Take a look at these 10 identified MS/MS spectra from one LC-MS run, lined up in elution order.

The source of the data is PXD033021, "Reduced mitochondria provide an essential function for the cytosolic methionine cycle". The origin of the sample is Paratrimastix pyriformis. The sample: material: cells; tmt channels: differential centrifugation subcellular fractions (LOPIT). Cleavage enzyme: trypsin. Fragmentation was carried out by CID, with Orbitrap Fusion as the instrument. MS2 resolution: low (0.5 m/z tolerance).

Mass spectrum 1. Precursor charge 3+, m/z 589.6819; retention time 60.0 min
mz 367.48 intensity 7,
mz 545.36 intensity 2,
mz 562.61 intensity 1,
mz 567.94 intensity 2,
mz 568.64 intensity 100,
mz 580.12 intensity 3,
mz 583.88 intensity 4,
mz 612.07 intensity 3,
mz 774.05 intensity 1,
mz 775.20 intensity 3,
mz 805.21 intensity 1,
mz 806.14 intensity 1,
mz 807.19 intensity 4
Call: (+229.16)-TVDVAM(+15.99)GDK(+229.16)K(+229.16) - probable
Molecular formula: C68[13C]12H138N15[15N]3O23S; Matched intensity: 12%
Annotated peaks:
mz 367.48 intensity 7 <y2^2>,
mz 545.36 intensity 2 <b3>,
mz 562.61 intensity 1 <unassigned>,
mz 567.94 intensity 2 <unassigned>,
mz 568.64 intensity 100 <unassigned>,
mz 580.12 intensity 3 <unassigned>,
mz 583.88 intensity 4 <p-H2O^3>,
mz 612.07 intensity 3 <y7^2>,
mz 774.05 intensity 1 <unassigned>,
mz 775.20 intensity 3 <unassigned>,
mz 805.21 intensity 1 <unassigned>,
mz 806.14 intensity 1 <unassigned>,
mz 807.19 intensity 4 <unassigned>

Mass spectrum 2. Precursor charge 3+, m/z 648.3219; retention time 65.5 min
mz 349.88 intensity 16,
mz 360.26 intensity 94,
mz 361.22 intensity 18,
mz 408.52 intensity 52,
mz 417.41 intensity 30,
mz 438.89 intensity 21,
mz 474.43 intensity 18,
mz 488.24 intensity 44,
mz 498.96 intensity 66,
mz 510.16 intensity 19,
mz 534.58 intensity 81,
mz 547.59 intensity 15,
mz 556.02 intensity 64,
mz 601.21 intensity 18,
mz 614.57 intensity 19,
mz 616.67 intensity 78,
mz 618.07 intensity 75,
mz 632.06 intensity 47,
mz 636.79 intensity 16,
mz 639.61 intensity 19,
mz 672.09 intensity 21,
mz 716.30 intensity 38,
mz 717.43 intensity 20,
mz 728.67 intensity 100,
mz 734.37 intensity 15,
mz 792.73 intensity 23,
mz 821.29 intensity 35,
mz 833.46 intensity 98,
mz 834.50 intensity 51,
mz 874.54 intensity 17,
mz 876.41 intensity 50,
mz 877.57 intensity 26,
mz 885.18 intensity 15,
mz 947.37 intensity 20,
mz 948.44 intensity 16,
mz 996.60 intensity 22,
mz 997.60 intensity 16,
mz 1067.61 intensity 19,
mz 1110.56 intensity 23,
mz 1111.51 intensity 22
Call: (+229.16)-TTNSTVYAC(+57.02)DIQGQR - confident
Molecular formula: C77[13C]4H132N23[15N]O29S; Matched intensity: 73%
Annotated peaks:
mz 349.88 intensity 16 <unassigned>,
mz 360.26 intensity 94 <y3>,
mz 361.22 intensity 18 <y3 isotope>,
mz 408.52 intensity 52 <unassigned>,
mz 417.41 intensity 30 <b6^2>,
mz 438.89 intensity 21 <y7^2>,
mz 474.43 intensity 18 <y8^2>,
mz 488.24 intensity 44 <y4>,
mz 498.96 intensity 66 <b7^2>,
mz 510.16 intensity 19 <unassigned>,
mz 534.58 intensity 81 <b8^2>,
mz 547.59 intensity 15 <unassigned>,
mz 556.02 intensity 64 <y9^2>,
mz 601.21 intensity 18 <y5>,
mz 614.57 intensity 19 <b9^2>,
mz 616.67 intensity 78 <unassigned>,
mz 618.07 intensity 75 <unassigned>,
mz 632.06 intensity 47 <unassigned>,
mz 636.79 intensity 16 <unassigned>,
mz 639.61 intensity 19 <unassigned>,
mz 672.09 intensity 21 <b10^2>,
mz 716.30 intensity 38 <y6>,
mz 717.43 intensity 20 <y6 isotope>,
mz 728.67 intensity 100 <b11^2>,
mz 734.37 intensity 15 <b5>,
mz 792.73 intensity 23 <b12^2>,
mz 821.29 intensity 35 <b13^2>,
mz 833.46 intensity 98 <b6>,
mz 834.50 intensity 51 <b6 isotope>,
mz 874.54 intensity 17 <unassigned>,
mz 876.41 intensity 50 <y7>,
mz 877.57 intensity 26 <y7 isotope>,
mz 885.18 intensity 15 <b14^2>,
mz 947.37 intensity 20 <y8>,
mz 948.44 intensity 16 <unassigned>,
mz 996.60 intensity 22 <b7>,
mz 997.60 intensity 16 <b7 isotope>,
mz 1067.61 intensity 19 <b8>,
mz 1110.56 intensity 23 <y9>,
mz 1111.51 intensity 22 <unassigned>

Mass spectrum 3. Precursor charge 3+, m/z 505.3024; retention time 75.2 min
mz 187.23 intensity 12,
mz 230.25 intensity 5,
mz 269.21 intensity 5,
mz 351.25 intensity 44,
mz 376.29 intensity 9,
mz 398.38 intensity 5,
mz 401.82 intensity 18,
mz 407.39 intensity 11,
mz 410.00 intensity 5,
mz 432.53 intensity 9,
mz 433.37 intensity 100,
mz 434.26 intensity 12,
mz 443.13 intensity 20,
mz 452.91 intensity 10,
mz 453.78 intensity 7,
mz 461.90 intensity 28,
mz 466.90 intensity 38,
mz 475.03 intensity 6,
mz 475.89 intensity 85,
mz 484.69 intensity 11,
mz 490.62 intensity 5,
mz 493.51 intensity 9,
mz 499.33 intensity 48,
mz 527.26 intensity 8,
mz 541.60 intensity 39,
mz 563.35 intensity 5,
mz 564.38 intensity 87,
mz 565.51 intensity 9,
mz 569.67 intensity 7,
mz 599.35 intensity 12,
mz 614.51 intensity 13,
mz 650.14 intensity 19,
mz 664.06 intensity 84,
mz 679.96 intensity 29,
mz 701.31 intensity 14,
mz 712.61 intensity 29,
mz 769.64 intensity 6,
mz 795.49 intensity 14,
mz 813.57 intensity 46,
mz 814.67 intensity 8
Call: (+229.16)-IAQGLTHMGK(+229.16) - confident
Molecular formula: C61[13C]8H118N16[15N]2O17S; Matched intensity: 66%
Annotated peaks:
mz 187.23 intensity 12 <unassigned>,
mz 230.25 intensity 5 <unassigned>,
mz 269.21 intensity 5 <unassigned>,
mz 351.25 intensity 44 <y4^2>,
mz 376.29 intensity 9 <y1>,
mz 398.38 intensity 5 <b6-H2O^2>,
mz 401.82 intensity 18 <y5^2>,
mz 407.39 intensity 11 <b6^2>,
mz 410.00 intensity 5 <unassigned>,
mz 432.53 intensity 9 <unassigned>,
mz 433.37 intensity 100 <y2>,
mz 434.26 intensity 12 <y2 isotope>,
mz 443.13 intensity 20 <unassigned>,
mz 452.91 intensity 10 <unassigned>,
mz 453.78 intensity 7 <unassigned>,
mz 461.90 intensity 28 <unassigned>,
mz 466.90 intensity 38 <b7-H2O^2>,
mz 475.03 intensity 6 <unassigned>,
mz 475.89 intensity 85 <b7^2>,
mz 484.69 intensity 11 <unassigned>,
mz 490.62 intensity 5 <unassigned>,
mz 493.51 intensity 9 <unassigned>,
mz 499.33 intensity 48 <p-H2O^3>,
mz 527.26 intensity 8 <unassigned>,
mz 541.60 intensity 39 <b8^2>,
mz 563.35 intensity 5 <unassigned>,
mz 564.38 intensity 87 <y3>,
mz 565.51 intensity 9 <y3 isotope>,
mz 569.67 intensity 7 <unassigned>,
mz 599.35 intensity 12 <b4>,
mz 614.51 intensity 13 <unassigned>,
mz 650.14 intensity 19 <unassigned>,
mz 664.06 intensity 84 <unassigned>,
mz 679.96 intensity 29 <unassigned>,
mz 701.31 intensity 14 <y4>,
mz 712.61 intensity 29 <b5>,
mz 769.64 intensity 6 <unassigned>,
mz 795.49 intensity 14 <unassigned>,
mz 813.57 intensity 46 <b6>,
mz 814.67 intensity 8 <b6 isotope>

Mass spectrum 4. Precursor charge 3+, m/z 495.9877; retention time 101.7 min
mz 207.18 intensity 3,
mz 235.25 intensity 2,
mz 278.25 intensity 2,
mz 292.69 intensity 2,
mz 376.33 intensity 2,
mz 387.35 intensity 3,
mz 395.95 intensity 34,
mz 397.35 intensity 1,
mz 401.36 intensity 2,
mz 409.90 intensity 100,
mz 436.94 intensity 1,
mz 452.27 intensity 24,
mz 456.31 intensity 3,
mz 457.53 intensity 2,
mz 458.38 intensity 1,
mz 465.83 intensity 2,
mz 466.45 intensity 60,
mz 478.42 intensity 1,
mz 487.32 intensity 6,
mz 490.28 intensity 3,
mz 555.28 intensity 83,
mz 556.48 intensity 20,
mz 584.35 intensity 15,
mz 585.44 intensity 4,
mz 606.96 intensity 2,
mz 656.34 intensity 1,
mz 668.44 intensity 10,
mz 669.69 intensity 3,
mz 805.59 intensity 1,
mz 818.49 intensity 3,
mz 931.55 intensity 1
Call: (+229.16)-LLQPHIPALVR - confident
Molecular formula: C67[13C]4H121N18[15N]O15; Matched intensity: 78%
Annotated peaks:
mz 207.18 intensity 3 <unassigned>,
mz 235.25 intensity 2 <unassigned>,
mz 278.25 intensity 2 <y5^2>,
mz 292.69 intensity 2 <unassigned>,
mz 376.33 intensity 2 <unassigned>,
mz 387.35 intensity 3 <y3>,
mz 395.95 intensity 34 <unassigned>,
mz 397.35 intensity 1 <unassigned>,
mz 401.36 intensity 2 <unassigned>,
mz 409.90 intensity 100 <b5^2>,
mz 436.94 intensity 1 <unassigned>,
mz 452.27 intensity 24 <y8^2>,
mz 456.31 intensity 3 <b2>,
mz 457.53 intensity 2 <unassigned>,
mz 458.38 intensity 1 <unassigned>,
mz 465.83 intensity 2 <unassigned>,
mz 466.45 intensity 60 <b6^2>,
mz 478.42 intensity 1 <unassigned>,
mz 487.32 intensity 6 <unassigned>,
mz 490.28 intensity 3 <p-H2O^3>,
mz 555.28 intensity 83 <y5>,
mz 556.48 intensity 20 <unassigned>,
mz 584.35 intensity 15 <b3>,
mz 585.44 intensity 4 <b3 isotope>,
mz 606.96 intensity 2 <unassigned>,
mz 656.34 intensity 1 <unassigned>,
mz 668.44 intensity 10 <y6>,
mz 669.69 intensity 3 <unassigned>,
mz 805.59 intensity 1 <unassigned>,
mz 818.49 intensity 3 <b5>,
mz 931.55 intensity 1 <b6>

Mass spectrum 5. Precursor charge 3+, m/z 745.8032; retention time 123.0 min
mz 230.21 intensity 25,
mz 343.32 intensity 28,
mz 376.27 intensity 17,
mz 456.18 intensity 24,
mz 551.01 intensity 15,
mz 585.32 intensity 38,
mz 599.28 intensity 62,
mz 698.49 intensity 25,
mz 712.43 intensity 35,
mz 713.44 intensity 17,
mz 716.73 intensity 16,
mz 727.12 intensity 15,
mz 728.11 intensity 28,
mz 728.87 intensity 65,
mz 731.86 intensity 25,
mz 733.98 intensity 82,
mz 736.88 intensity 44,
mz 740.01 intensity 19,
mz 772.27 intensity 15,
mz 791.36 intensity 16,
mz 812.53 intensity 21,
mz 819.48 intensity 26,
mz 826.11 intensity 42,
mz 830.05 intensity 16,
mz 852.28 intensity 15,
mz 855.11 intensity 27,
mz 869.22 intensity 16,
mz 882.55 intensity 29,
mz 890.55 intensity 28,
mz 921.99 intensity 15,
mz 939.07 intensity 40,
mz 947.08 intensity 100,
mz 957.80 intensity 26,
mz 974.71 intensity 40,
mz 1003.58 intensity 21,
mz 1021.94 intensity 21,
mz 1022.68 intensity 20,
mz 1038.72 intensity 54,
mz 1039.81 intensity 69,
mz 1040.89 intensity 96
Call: (+229.16)-IIAAGANK(+229.16)PENLLLAIR - confident
Molecular formula: C96[13C]8H181N25[15N]2O26; Matched intensity: 49%
Annotated peaks:
mz 230.21 intensity 25 <unassigned>,
mz 343.32 intensity 28 <b1>,
mz 376.27 intensity 17 <unassigned>,
mz 456.18 intensity 24 <b2>,
mz 551.01 intensity 15 <unassigned>,
mz 585.32 intensity 38 <y5>,
mz 599.28 intensity 62 <b8^2>,
mz 698.49 intensity 25 <y6 or y10^2>,
mz 712.43 intensity 35 <b10^2>,
mz 713.44 intensity 17 <unassigned>,
mz 716.73 intensity 16 <unassigned>,
mz 727.12 intensity 15 <unassigned>,
mz 728.11 intensity 28 <unassigned>,
mz 728.87 intensity 65 <unassigned>,
mz 731.86 intensity 25 <unassigned>,
mz 733.98 intensity 82 <unassigned>,
mz 736.88 intensity 44 <unassigned>,
mz 740.01 intensity 19 <p-H2O^3>,
mz 772.27 intensity 15 <unassigned>,
mz 791.36 intensity 16 <y12^2>,
mz 812.53 intensity 21 <y7>,
mz 819.48 intensity 26 <y13^2>,
mz 826.11 intensity 42 <b12^2>,
mz 830.05 intensity 16 <unassigned>,
mz 852.28 intensity 15 <unassigned>,
mz 855.11 intensity 27 <y14^2>,
mz 869.22 intensity 16 <unassigned>,
mz 882.55 intensity 29 <b13^2>,
mz 890.55 intensity 28 <y15^2>,
mz 921.99 intensity 15 <unassigned>,
mz 939.07 intensity 40 <b14^2>,
mz 947.08 intensity 100 <y16^2>,
mz 957.80 intensity 26 <unassigned>,
mz 974.71 intensity 40 <b15^2>,
mz 1003.58 intensity 21 <unassigned>,
mz 1021.94 intensity 21 <unassigned>,
mz 1022.68 intensity 20 <unassigned>,
mz 1038.72 intensity 54 <y9>,
mz 1039.81 intensity 69 <unassigned>,
mz 1040.89 intensity 96 <unassigned>

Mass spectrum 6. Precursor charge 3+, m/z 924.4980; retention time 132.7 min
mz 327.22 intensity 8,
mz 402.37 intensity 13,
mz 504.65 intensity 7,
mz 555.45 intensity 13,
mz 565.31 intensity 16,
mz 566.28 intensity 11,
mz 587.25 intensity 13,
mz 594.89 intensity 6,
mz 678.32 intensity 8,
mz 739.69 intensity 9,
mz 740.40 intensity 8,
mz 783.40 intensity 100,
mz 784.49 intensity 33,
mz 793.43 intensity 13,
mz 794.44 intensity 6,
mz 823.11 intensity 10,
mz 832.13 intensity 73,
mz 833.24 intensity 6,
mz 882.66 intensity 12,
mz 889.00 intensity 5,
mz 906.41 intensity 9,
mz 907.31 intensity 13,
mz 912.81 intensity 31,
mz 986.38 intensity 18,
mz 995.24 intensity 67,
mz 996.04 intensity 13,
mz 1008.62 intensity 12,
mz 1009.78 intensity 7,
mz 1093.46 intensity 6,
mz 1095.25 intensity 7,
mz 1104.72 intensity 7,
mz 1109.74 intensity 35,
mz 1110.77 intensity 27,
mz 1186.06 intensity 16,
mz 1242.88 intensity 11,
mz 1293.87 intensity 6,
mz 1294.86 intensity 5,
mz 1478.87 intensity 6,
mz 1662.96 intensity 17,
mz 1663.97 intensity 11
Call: (+229.16)-NATAPVPGATPSPTSSSLLDLYINR - probable
Molecular formula: C119[13C]4H200N31[15N]O40; Matched intensity: 77%
Annotated peaks:
mz 327.22 intensity 8 <unassigned>,
mz 402.37 intensity 13 <y3>,
mz 504.65 intensity 7 <unassigned>,
mz 555.45 intensity 13 <b10^2>,
mz 565.31 intensity 16 <y4>,
mz 566.28 intensity 11 <unassigned>,
mz 587.25 intensity 13 <b4>,
mz 594.89 intensity 6 <unassigned>,
mz 678.32 intensity 8 <y5>,
mz 739.69 intensity 9 <y13^2>,
mz 740.40 intensity 8 <unassigned>,
mz 783.40 intensity 100 <b6 or y14^2>,
mz 784.49 intensity 33 <unassigned>,
mz 793.43 intensity 13 <y6>,
mz 794.44 intensity 6 <y6 isotope>,
mz 823.11 intensity 10 <y15-H2O^2>,
mz 832.13 intensity 73 <y15^2>,
mz 833.24 intensity 6 <unassigned>,
mz 882.66 intensity 12 <y16^2>,
mz 889.00 intensity 5 <unassigned>,
mz 906.41 intensity 9 <y7>,
mz 907.31 intensity 13 <unassigned>,
mz 912.81 intensity 31 <unassigned>,
mz 986.38 intensity 18 <y19-H2O^2 or y19-NH3^2>,
mz 995.24 intensity 67 <y19^2>,
mz 996.04 intensity 13 <unassigned>,
mz 1008.62 intensity 12 <b9>,
mz 1009.78 intensity 7 <b9 isotope>,
mz 1093.46 intensity 6 <y21^2>,
mz 1095.25 intensity 7 <b21-H2O^2>,
mz 1104.72 intensity 7 <unassigned>,
mz 1109.74 intensity 35 <b10>,
mz 1110.77 intensity 27 <b10 isotope>,
mz 1186.06 intensity 16 <b22^2>,
mz 1242.88 intensity 11 <unassigned>,
mz 1293.87 intensity 6 <b12>,
mz 1294.86 intensity 5 <b12 isotope>,
mz 1478.87 intensity 6 <y13>,
mz 1662.96 intensity 17 <y15>,
mz 1663.97 intensity 11 <y15 isotope>

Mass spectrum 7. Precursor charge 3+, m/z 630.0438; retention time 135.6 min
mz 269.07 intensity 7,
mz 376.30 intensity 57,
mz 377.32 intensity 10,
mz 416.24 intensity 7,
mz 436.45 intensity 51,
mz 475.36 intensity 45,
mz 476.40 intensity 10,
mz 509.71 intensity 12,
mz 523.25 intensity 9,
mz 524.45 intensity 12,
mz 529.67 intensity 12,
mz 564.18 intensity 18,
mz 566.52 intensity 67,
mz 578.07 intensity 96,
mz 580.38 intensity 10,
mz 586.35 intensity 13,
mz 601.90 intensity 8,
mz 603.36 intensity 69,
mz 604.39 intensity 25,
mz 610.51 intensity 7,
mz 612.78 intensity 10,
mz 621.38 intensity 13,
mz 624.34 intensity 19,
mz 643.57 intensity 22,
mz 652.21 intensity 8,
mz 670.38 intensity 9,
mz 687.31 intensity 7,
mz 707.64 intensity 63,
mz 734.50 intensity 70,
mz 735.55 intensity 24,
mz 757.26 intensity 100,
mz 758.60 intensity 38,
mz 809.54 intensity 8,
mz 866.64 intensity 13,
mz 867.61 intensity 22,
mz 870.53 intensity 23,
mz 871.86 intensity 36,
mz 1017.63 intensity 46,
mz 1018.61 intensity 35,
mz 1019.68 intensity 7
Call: (+229.16)-SVIIDLFHMQVK(+229.16) - confident
Molecular formula: C82[13C]8H148N18[15N]2O21S; Matched intensity: 68%
Annotated peaks:
mz 269.07 intensity 7 <unassigned>,
mz 376.30 intensity 57 <y1>,
mz 377.32 intensity 10 <y1 isotope>,
mz 416.24 intensity 7 <b2>,
mz 436.45 intensity 51 <unassigned>,
mz 475.36 intensity 45 <y2>,
mz 476.40 intensity 10 <y2 isotope>,
mz 509.71 intensity 12 <y6^2 or b7^2>,
mz 523.25 intensity 9 <unassigned>,
mz 524.45 intensity 12 <unassigned>,
mz 529.67 intensity 12 <unassigned>,
mz 564.18 intensity 18 <unassigned>,
mz 566.52 intensity 67 <y7^2>,
mz 578.07 intensity 96 <b8^2>,
mz 580.38 intensity 10 <unassigned>,
mz 586.35 intensity 13 <y3-NH3>,
mz 601.90 intensity 8 <unassigned>,
mz 603.36 intensity 69 <y3>,
mz 604.39 intensity 25 <y3 isotope>,
mz 610.51 intensity 7 <unassigned>,
mz 612.78 intensity 10 <unassigned>,
mz 621.38 intensity 13 <unassigned>,
mz 624.34 intensity 19 <unassigned>,
mz 643.57 intensity 22 <b9^2>,
mz 652.21 intensity 8 <unassigned>,
mz 670.38 intensity 9 <unassigned>,
mz 687.31 intensity 7 <unassigned>,
mz 707.64 intensity 63 <b10^2>,
mz 734.50 intensity 70 <y4>,
mz 735.55 intensity 24 <y4 isotope>,
mz 757.26 intensity 100 <b11^2>,
mz 758.60 intensity 38 <unassigned>,
mz 809.54 intensity 8 <unassigned>,
mz 866.64 intensity 13 <unassigned>,
mz 867.61 intensity 22 <unassigned>,
mz 870.53 intensity 23 <b6>,
mz 871.86 intensity 36 <unassigned>,
mz 1017.63 intensity 46 <b7>,
mz 1018.61 intensity 35 <unassigned>,
mz 1019.68 intensity 7 <unassigned>

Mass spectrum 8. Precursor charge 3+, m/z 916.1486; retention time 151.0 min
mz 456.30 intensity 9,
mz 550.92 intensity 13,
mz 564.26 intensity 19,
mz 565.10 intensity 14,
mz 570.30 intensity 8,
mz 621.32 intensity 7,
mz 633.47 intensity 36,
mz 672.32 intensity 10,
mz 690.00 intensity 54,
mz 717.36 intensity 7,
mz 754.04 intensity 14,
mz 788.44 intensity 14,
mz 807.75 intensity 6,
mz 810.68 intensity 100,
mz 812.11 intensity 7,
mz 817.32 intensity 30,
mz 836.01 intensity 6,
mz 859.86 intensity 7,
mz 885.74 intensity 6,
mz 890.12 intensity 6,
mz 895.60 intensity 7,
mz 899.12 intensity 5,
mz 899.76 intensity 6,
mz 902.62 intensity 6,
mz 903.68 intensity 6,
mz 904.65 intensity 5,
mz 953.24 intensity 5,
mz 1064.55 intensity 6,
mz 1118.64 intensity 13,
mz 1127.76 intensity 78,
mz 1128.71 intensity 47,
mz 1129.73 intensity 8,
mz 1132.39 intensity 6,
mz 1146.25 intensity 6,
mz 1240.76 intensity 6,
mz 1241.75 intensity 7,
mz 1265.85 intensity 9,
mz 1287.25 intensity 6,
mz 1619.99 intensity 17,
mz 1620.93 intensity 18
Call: (+229.16)-SGAGGITESEFLQIPELAM(+15.99)NPLAR - probable
Molecular formula: C117[13C]4H197N30[15N]O39S; Matched intensity: 74%
Annotated peaks:
mz 456.30 intensity 9 <y4>,
mz 550.92 intensity 13 <unassigned>,
mz 564.26 intensity 19 <y10^2>,
mz 565.10 intensity 14 <unassigned>,
mz 570.30 intensity 8 <y5>,
mz 621.32 intensity 7 <unassigned>,
mz 633.47 intensity 36 <b11^2>,
mz 672.32 intensity 10 <b6>,
mz 690.00 intensity 54 <b12^2>,
mz 717.36 intensity 7 <y6>,
mz 754.04 intensity 14 <b13^2>,
mz 788.44 intensity 14 <y7>,
mz 807.75 intensity 6 <unassigned>,
mz 810.68 intensity 100 <b14^2>,
mz 812.11 intensity 7 <unassigned>,
mz 817.32 intensity 30 <unassigned>,
mz 836.01 intensity 6 <unassigned>,
mz 859.86 intensity 7 <unassigned>,
mz 885.74 intensity 6 <unassigned>,
mz 890.12 intensity 6 <unassigned>,
mz 895.60 intensity 7 <unassigned>,
mz 899.12 intensity 5 <unassigned>,
mz 899.76 intensity 6 <unassigned>,
mz 902.62 intensity 6 <b8>,
mz 903.68 intensity 6 <unassigned>,
mz 904.65 intensity 5 <unassigned>,
mz 953.24 intensity 5 <unassigned>,
mz 1064.55 intensity 6 <unassigned>,
mz 1118.64 intensity 13 <b10>,
mz 1127.76 intensity 78 <y10>,
mz 1128.71 intensity 47 <y10 isotope>,
mz 1129.73 intensity 8 <unassigned>,
mz 1132.39 intensity 6 <unassigned>,
mz 1146.25 intensity 6 <b20^2>,
mz 1240.76 intensity 6 <y11>,
mz 1241.75 intensity 7 <unassigned>,
mz 1265.85 intensity 9 <b11>,
mz 1287.25 intensity 6 <unassigned>,
mz 1619.99 intensity 17 <b14>,
mz 1620.93 intensity 18 <b14 isotope>

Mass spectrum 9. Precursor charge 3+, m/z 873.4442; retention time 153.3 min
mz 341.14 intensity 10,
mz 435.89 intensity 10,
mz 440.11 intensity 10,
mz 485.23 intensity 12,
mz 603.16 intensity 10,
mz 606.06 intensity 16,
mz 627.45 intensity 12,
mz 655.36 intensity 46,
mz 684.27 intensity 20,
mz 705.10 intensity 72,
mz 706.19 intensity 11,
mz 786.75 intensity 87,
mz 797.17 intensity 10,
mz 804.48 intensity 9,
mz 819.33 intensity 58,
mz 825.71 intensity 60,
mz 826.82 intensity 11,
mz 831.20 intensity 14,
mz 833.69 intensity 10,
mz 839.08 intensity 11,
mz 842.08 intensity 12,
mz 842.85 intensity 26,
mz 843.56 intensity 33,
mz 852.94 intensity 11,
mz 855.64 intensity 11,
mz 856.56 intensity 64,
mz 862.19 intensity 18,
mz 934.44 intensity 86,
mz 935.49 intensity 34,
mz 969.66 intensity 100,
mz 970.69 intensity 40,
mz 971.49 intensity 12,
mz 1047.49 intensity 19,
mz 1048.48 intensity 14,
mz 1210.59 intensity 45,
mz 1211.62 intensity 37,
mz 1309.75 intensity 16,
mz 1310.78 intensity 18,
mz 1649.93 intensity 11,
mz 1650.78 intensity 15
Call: (+229.16)-AGGLVGWVPDGAVYLDPETEMGR - probable
Molecular formula: C114[13C]4H181N28[15N]O36S; Matched intensity: 70%
Annotated peaks:
mz 341.14 intensity 10 <unassigned>,
mz 435.89 intensity 10 <b7^2>,
mz 440.11 intensity 10 <unassigned>,
mz 485.23 intensity 12 <unassigned>,
mz 603.16 intensity 10 <unassigned>,
mz 606.06 intensity 16 <y10^2>,
mz 627.45 intensity 12 <b5>,
mz 655.36 intensity 46 <y11^2 or b12^2>,
mz 684.27 intensity 20 <unassigned>,
mz 705.10 intensity 72 <b13^2>,
mz 706.19 intensity 11 <unassigned>,
mz 786.75 intensity 87 <b14^2>,
mz 797.17 intensity 10 <unassigned>,
mz 804.48 intensity 9 <unassigned>,
mz 819.33 intensity 58 <y7>,
mz 825.71 intensity 60 <y15^2>,
mz 826.82 intensity 11 <unassigned>,
mz 831.20 intensity 14 <unassigned>,
mz 833.69 intensity 10 <unassigned>,
mz 839.08 intensity 11 <unassigned>,
mz 842.08 intensity 12 <unassigned>,
mz 842.85 intensity 26 <b15^2>,
mz 843.56 intensity 33 <unassigned>,
mz 852.94 intensity 11 <unassigned>,
mz 855.64 intensity 11 <unassigned>,
mz 856.56 intensity 64 <unassigned>,
mz 862.19 intensity 18 <unassigned>,
mz 934.44 intensity 86 <y8>,
mz 935.49 intensity 34 <y8 isotope>,
mz 969.66 intensity 100 <b8>,
mz 970.69 intensity 40 <b8 isotope>,
mz 971.49 intensity 12 <unassigned>,
mz 1047.49 intensity 19 <y9>,
mz 1048.48 intensity 14 <y9 isotope>,
mz 1210.59 intensity 45 <y10>,
mz 1211.62 intensity 37 <y10 isotope>,
mz 1309.75 intensity 16 <b12 or y11>,
mz 1310.78 intensity 18 <unassigned>,
mz 1649.93 intensity 11 <y15>,
mz 1650.78 intensity 15 <unassigned>

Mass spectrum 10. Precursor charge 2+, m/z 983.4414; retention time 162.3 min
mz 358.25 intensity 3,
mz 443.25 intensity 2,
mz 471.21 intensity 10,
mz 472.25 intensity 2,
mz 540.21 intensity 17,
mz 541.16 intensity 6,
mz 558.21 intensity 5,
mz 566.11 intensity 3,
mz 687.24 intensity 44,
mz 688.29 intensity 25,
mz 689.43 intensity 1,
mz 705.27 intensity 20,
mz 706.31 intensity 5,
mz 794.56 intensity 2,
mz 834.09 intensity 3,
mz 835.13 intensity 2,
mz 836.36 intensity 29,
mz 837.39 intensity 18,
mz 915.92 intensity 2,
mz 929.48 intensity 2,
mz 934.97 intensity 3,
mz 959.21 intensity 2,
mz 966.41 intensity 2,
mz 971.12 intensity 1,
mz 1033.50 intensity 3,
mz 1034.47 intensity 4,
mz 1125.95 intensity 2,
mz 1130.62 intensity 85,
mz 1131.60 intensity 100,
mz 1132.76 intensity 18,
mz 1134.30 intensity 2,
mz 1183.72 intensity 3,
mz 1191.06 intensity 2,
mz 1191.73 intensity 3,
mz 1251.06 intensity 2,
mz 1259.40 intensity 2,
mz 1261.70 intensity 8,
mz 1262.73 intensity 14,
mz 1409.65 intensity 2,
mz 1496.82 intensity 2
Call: (+42.01)-AEDLSFMPPPMQEEFR - probable
Molecular formula: C87H128N20O28S2; Matched intensity: 62%
Annotated peaks:
mz 358.25 intensity 3 <b3>,
mz 443.25 intensity 2 <a4>,
mz 471.21 intensity 10 <b4>,
mz 472.25 intensity 2 <b4 isotope>,
mz 540.21 intensity 17 <b5-H2O>,
mz 541.16 intensity 6 <b5-H2O isotope>,
mz 558.21 intensity 5 <b5>,
mz 566.11 intensity 3 <y9^2>,
mz 687.24 intensity 44 <b6-H2O>,
mz 688.29 intensity 25 <b6-H2O isotope>,
mz 689.43 intensity 1 <unassigned>,
mz 705.27 intensity 20 <b6>,
mz 706.31 intensity 5 <b6 isotope>,
mz 794.56 intensity 2 <unassigned>,
mz 834.09 intensity 3 <unassigned>,
mz 835.13 intensity 2 <unassigned>,
mz 836.36 intensity 29 <b7>,
mz 837.39 intensity 18 <b7 isotope>,
mz 915.92 intensity 2 <unassigned>,
mz 929.48 intensity 2 <unassigned>,
mz 934.97 intensity 3 <unassigned>,
mz 959.21 intensity 2 <unassigned>,
mz 966.41 intensity 2 <unassigned>,
mz 971.12 intensity 1 <unassigned>,
mz 1033.50 intensity 3 <y8>,
mz 1034.47 intensity 4 <unassigned>,
mz 1125.95 intensity 2 <unassigned>,
mz 1130.62 intensity 85 <y9>,
mz 1131.60 intensity 100 <unassigned>,
mz 1132.76 intensity 18 <unassigned>,
mz 1134.30 intensity 2 <unassigned>,
mz 1183.72 intensity 3 <unassigned>,
mz 1191.06 intensity 2 <unassigned>,
mz 1191.73 intensity 3 <unassigned>,
mz 1251.06 intensity 2 <unassigned>,
mz 1259.40 intensity 2 <unassigned>,
mz 1261.70 intensity 8 <y10>,
mz 1262.73 intensity 14 <unassigned>,
mz 1409.65 intensity 2 <unassigned>,
mz 1496.82 intensity 2 <unassigned>